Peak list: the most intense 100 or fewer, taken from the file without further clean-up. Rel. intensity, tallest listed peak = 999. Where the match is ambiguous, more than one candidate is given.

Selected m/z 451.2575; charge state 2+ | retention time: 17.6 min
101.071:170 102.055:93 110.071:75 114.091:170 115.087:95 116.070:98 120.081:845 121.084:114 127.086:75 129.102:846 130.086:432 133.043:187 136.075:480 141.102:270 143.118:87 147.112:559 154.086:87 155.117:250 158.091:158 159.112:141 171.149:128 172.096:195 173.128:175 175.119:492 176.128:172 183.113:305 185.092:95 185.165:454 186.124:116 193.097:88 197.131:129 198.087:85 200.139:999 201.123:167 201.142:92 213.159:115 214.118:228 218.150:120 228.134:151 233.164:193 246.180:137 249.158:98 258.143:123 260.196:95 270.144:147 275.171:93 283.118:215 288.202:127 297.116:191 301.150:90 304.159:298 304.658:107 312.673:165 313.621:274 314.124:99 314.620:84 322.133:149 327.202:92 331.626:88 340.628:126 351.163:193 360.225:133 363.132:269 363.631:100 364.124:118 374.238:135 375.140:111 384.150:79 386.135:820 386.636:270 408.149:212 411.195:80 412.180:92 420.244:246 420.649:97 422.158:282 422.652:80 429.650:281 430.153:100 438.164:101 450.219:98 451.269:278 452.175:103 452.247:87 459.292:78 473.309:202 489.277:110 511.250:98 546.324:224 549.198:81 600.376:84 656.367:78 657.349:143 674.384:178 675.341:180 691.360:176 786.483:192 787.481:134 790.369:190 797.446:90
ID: NIQSVNVK (leaning, 75%); alternatively anything else (doubtful, 25%)
Neutral mass: 900.500 Da
Ion assignments: 101.071 -> imm. Q; 129.102 -> y1-H2O; 130.086 -> y1-NH3; 147.112 -> y1; 200.139 -> a2; 201.142 -> a2 isotope; 228.134 -> b2; 246.180 -> y2; 360.225 -> y3; 459.292 -> y4; 546.324 -> y5; 656.367 -> y6-H2O; 657.349 -> y6-NH3; 674.384 -> y6

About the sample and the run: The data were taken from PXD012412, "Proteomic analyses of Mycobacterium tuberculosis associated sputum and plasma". Species in the dataset: Mycobacterium tuberculosis and Homo sapiens. Proteomic survey of sputum and blood plasma from people with active tuberculosis, latent tuberculosis and healthy individuals, aiming to find biomarkers that distinguish infection outcomes. Recorded for this sample: material: blood plasma; extract: FASP tryptic digest. Digestion protease: trypsin. Acquisition details: instrument Q Exactive, fragmentation HCD.